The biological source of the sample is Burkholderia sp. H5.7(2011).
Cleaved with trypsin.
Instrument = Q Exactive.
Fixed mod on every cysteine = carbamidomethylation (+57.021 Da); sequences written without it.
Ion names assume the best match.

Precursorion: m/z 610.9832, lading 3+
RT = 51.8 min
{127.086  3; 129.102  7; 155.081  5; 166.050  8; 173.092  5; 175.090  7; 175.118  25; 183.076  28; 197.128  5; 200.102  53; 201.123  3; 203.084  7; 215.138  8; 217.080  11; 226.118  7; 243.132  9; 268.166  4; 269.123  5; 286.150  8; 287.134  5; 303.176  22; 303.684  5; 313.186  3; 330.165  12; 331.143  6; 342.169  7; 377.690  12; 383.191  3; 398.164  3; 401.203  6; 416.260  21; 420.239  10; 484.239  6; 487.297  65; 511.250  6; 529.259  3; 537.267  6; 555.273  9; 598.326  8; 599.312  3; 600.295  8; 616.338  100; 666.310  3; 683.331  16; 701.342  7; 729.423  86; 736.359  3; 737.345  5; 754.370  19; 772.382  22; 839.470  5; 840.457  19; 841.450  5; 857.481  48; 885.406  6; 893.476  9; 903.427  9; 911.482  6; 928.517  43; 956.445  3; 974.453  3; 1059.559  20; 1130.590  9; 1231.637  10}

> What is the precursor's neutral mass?
Evaluating 3 × (m/z − 1.00728) gives 1829.928 Da.

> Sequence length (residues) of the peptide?
Its length is 17 residues.

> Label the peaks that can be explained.
175.118 y1 +R, 303.176 y2 +Q, 416.260 y3 +I, 487.297 y4 +A, 616.338 y5 +E, 729.423 y6 +L, 857.481 y7 +Q, 928.517 y8 +A, 1059.559 y9 +M, 1130.590 y10 +A, 1231.637 y11 +T, 200.102 b2 +AQ, 287.134 b3 +S, 529.259 b5 +EL, 600.295 b6 +A, 701.342 b7 +T, 772.382 b8 +A, 903.427 b9 +M, 974.453 b10 +A, 286.150 y2-NH3, 598.326 y5-H2O, 599.312 y5-NH3, 839.470 y7-H2O, 840.457 y7-NH3, 420.239 y7-H2O++, 911.482 y8-NH3, 183.076 b2-NH3, 269.123 b3-H2O, 398.164 b4-H2O, 511.250 b5-H2O, 683.331 b7-H2O, 754.370 b8-H2O, 885.406 b9-H2O, 956.445 b10-H2O, 155.081 int. AT-H2O, 173.092 int. AT, 175.090 int. AM-CO, 203.084 int. AM, 215.138 int. EL-CO, 217.080 int. SE, 243.132 int. EL, 313.186 int. AQL, 330.165 int. SEL, 331.143 int. MAQ, 401.203 int. SELA

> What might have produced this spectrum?
AQSELATAMAQLEAIQR
Confidence: 99%